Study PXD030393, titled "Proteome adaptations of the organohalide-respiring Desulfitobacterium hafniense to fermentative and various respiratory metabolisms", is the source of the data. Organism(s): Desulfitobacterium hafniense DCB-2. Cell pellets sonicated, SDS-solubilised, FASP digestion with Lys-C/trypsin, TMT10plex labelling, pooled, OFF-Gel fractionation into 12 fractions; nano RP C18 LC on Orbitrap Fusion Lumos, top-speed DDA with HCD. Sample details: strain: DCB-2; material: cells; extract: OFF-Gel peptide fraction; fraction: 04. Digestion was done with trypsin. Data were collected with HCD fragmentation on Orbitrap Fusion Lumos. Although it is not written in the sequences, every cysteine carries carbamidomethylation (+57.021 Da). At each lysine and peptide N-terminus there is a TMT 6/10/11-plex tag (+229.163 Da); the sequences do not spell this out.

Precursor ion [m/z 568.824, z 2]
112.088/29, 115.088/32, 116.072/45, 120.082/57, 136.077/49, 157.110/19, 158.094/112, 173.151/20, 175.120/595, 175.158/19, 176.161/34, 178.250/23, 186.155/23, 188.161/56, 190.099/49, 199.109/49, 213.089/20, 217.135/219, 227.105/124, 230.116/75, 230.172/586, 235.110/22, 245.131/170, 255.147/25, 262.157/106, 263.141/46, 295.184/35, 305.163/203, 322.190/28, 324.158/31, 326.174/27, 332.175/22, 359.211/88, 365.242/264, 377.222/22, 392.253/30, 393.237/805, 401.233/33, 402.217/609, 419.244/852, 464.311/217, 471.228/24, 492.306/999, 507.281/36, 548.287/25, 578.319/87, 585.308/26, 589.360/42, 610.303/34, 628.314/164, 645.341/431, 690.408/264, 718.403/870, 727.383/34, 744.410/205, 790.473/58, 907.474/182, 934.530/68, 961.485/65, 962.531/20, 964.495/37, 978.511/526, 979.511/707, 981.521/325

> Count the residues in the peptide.
7 residues.

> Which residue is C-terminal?
Arginine (R)

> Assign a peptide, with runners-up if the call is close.
YVPEPFR, secure

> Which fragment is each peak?
492.31 b2 | 718.40 b4 | 419.24 y3 | 393.24 b1 | 402.22 y3-NH3 | 175.12 y1 | 230.17 whole tag | 645.34 y5 | 690.41 a4 | 365.24 a1 | 217.14 int(PF-CO) | 464.31 a2 | 744.41 y6 | 305.16 y2-NH3 | 245.13 int(PF) | 628.31 y5-NH3 | 227.11 int(PE) | 158.09 y1-NH3 | 934.53 a6 | 120.08 immonium F | 199.11 int(PE-CO) | 136.08 immonium Y | 589.36 b3 | 727.38 y6-NH3 | 401.23 y3-H2O | 324.16 int(PEP) | 112.09 immonium R-NH3 | 322.19 y2 | 326.17 int(VPE) | 548.29 y4 | 471.23 int(PEPF) | 962.53 b6 | 157.11 y1-H2O

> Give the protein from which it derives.
Tryptophanase (tnaA, Q24Q61), residues 10 to 16.

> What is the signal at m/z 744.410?
At m/z 744.410 the ion is y6, which denotes the last 6 residues (VPEPFR), charge 1+.

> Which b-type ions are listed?
b1, b2, b3, b4 and b6.